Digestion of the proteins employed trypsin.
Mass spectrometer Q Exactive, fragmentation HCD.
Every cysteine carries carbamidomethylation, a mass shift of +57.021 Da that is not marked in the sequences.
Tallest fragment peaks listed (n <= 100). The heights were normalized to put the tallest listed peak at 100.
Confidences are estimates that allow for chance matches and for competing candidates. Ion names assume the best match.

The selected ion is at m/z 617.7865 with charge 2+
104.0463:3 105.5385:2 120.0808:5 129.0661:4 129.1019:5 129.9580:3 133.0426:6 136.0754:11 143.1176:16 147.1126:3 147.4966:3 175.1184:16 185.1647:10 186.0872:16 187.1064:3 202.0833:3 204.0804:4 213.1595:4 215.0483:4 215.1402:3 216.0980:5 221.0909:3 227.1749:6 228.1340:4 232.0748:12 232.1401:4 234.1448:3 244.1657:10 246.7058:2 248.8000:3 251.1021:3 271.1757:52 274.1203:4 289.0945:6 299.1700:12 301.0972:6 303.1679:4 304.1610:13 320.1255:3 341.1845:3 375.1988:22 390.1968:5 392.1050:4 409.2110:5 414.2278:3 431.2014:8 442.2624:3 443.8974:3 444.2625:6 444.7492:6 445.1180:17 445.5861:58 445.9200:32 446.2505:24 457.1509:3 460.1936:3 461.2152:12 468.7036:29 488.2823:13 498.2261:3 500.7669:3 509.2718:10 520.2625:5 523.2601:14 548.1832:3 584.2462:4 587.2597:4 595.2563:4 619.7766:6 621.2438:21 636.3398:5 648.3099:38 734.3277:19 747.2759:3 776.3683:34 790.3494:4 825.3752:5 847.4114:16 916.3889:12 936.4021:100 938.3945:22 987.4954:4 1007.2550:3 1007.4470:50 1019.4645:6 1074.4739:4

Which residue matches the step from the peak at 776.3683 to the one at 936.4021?
A residue mass of 160.0306, that of cysteine (C) with carbamidomethylation, matches the observed gap of 160.0338.

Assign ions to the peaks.
y1+ +R 175.1184, y2+ +E 304.1610, y3+ +A 375.1988, y4+ +L 488.2823, y5+ +C 648.3099, y6+ +Q 776.3683, y7+ +C 936.4021, y7++ 468.7036, b2+ +AG 129.0661, b3+ +G 186.0872, b4+ +I 299.1700, b6+ +CQ 587.2597, y7-NH3++ 460.1936, a4+ 271.1757, GGI internal 228.1340, imm(C(cam)) 133.0426

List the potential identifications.
AGGICQCLAER
How sure: 99%

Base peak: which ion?
Assignment for m/z 936.4021: y7+, i.e. the last 7 residues (CQCLAER), charge 1+.

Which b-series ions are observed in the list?
b2, b3, b4 and b6.